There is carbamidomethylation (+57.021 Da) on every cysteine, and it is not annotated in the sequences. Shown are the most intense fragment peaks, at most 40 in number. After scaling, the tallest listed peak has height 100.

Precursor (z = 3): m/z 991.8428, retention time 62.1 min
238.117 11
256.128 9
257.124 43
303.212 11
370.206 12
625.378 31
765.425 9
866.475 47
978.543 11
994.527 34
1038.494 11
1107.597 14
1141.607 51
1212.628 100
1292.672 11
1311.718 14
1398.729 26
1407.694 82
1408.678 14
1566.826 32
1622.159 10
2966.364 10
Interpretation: GGAAIVRPQQEGQDPASVAFQTVEYAKR - very high, 99%
Mods: none
Monoisotopic mass: 2972.5104 Da
Protein: Signal recognition particle receptor FtsY (ftsY, A0A4Y4B6J2)
Residues: 144-171
Neutral mass: 2972.507 Da
Residues the ladder does not order: G1-A4, V6-R7, P8-Q10, G12-Q13, P15-A16, V23-A26, K27-R28
Explained peaks: internal PAS-18 (238.117) | internal PAS (256.128) | b4 (257.124) | y2 (303.212) | b5 (370.206) | b7 (625.378) | y6 (765.425) | y7 (866.475) | b10 (978.543) | y8 (994.527) | b11 (1107.597) | y9 (1141.607) | y10 (1212.628) | b13 (1292.672) | y11 (1311.718) | y12 (1398.729) | b14 (1407.694) | y14 (1566.826)

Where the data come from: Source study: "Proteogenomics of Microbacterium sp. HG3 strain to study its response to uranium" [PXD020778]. The sample was prepared from Microbacterium sp. Sample conditions: strain: HG3. The proteins underwent trypsin digestion. Tandem mass spectra were obtained on Q Exactive HF.